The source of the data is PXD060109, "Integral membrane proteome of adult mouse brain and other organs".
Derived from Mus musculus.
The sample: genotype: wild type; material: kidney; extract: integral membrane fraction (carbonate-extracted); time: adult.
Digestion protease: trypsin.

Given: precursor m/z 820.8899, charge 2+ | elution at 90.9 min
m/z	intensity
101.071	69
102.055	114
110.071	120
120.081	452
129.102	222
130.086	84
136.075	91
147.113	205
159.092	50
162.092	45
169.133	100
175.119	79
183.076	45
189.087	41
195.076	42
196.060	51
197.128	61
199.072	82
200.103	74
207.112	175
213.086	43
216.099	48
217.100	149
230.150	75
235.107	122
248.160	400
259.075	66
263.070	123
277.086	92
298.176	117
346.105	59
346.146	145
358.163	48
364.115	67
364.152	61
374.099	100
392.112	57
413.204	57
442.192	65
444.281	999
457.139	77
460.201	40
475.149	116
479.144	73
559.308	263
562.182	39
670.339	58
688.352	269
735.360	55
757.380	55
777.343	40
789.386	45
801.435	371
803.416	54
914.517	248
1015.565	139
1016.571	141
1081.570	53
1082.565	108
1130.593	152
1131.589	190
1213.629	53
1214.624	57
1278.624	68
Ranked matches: {"FSEM(+15.99)DTLLEDPVTK": 0.99}
Intensity explained: 77%; Protein: V-type proton ATPase 116 kDa subunit a 4 (Atp6v0a4, Q920R6); Residues: 201-214; Observed mass: 1639.765 Da; Order not shown by the fragments: F1-S2, P11-V12
Peak labels:
y(1) 147.113
y(2) 248.160
y(4) 444.281
y(5) 559.308
y(6) 688.352
y(7) 801.435
y(8) 914.517
y(9) 1015.565
y(10) 1130.593
b(2) 235.107
b(3) 364.152
y(1)-18 129.102
y(1)-17 130.086
y(2)-18 230.150
y(6)-18 670.339
y(11)-64 1213.629
b(2)-18 217.100
a(2) 207.112
int PV-28 169.133
int PV 197.128
int DP 213.086
int EM(+15.99)-18 259.075
int M(+15.99)D 263.070
int EM(+15.99) 277.086
int PVT 298.176
int SEM(+15.99)-18 346.105
int LED 358.163
int SEM(+15.99) 364.115
int EM(+15.99)D-18 374.099
int EM(+15.99)D 392.112
int DPVT 413.204
int SEM(+15.99)D 479.144
E immonium 102.055
F immonium 120.081
y(9)+i 1016.571
y(10)+i 1131.589
y(11)-64+i 1214.624